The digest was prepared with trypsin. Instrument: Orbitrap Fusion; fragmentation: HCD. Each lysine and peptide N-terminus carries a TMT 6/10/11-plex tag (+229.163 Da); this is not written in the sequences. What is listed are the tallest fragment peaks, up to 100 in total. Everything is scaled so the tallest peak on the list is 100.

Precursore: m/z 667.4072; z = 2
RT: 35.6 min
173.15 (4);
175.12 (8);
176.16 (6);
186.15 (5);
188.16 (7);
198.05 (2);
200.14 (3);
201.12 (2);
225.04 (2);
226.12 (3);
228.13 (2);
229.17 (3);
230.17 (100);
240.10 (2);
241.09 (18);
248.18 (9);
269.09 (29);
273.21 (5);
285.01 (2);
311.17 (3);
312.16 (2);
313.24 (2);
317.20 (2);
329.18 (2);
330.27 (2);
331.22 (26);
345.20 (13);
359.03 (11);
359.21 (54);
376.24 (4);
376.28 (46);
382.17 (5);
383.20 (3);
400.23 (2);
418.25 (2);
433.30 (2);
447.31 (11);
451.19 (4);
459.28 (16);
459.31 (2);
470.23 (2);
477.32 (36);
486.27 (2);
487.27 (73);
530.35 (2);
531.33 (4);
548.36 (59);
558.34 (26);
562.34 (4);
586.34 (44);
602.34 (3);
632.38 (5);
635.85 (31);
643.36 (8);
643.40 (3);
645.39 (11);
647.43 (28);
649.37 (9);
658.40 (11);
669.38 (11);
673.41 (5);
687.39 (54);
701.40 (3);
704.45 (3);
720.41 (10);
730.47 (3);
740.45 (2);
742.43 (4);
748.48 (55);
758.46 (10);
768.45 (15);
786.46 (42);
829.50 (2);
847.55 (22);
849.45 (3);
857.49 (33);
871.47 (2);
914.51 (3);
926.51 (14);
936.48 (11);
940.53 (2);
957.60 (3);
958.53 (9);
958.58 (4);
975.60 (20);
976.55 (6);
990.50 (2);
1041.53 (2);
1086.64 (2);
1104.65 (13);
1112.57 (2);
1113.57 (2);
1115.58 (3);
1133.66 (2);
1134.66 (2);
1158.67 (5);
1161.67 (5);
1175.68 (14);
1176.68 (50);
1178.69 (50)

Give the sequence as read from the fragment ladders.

The precursor has m/z 667.4072 and charge 2+, which gives a neutral mass of 1332.800 Da.

Take water plus a proton (19.018) as the start and read the y series from the C-terminus:
y1 376.28: +357.26 = K(+229.16)
y2 477.32: +101.04 = T
y3 548.36: +71.04 = A
y4 647.43: +99.07 = V
y5 748.48: +101.05 = T
y6 847.55: +99.07 = V
y7 975.60: +128.05 = Q
From the final y ion to the whole peptide (MH+): 358.21 = E with the terminal +229.16

b series from the N-terminal end, starting value H+ (1.007):
b1 359.21: +358.20 = E with the terminal +229.16
b2 487.27: +128.06 = Q
b3 586.34: +99.07 = V
b4 687.39: +101.05 = T
b5 786.46: +99.07 = V
b6 857.49: +71.03 = A
b7 958.53: +101.04 = T
Final b -> MH+ less water: 357.27 = K(+229.16)

So the match is EQVTVATK, and its mass works out to 1332.802 Da.

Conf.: firm, 99%
Assigned peaks:
| m/z | ion |
|---|---|
| 200.14 | internal QV-CO |
| 201.12 | internal VT |
| 228.13 | internal QV |
| 230.17 | intact tag |
| 311.17 | internal QVT-H2O |
| 329.18 | internal QVT |
| 331.22 | a1 |
| 359.21 | b1 |
| 376.28 | y1 |
| 459.28 | a2 |
| 459.31 | y2-H2O |
| 477.32 | y2 |
| 487.27 | b2 |
| 530.35 | y3-H2O |
| 531.33 | y3-NH3 |
| 548.36 | y3 |
| 558.34 | a3 |
| 586.34 | b3 |
| 647.43 | y4 |
| 658.40 | p-H2O^2 |
| 669.38 | b4-H2O |
| 687.39 | b4 |
| 730.47 | y5-H2O |
| 748.48 | y5 |
| 758.46 | a5 |
| 768.45 | b5-H2O |
| 786.46 | b5 |
| 829.50 | a6 |
| 847.55 | y6 |
| 857.49 | b6 |
| 940.53 | b7-H2O |
| 957.60 | y7-H2O |
| 958.53 | b7 |
| 958.58 | y7-NH3 |
| 975.60 | y7 |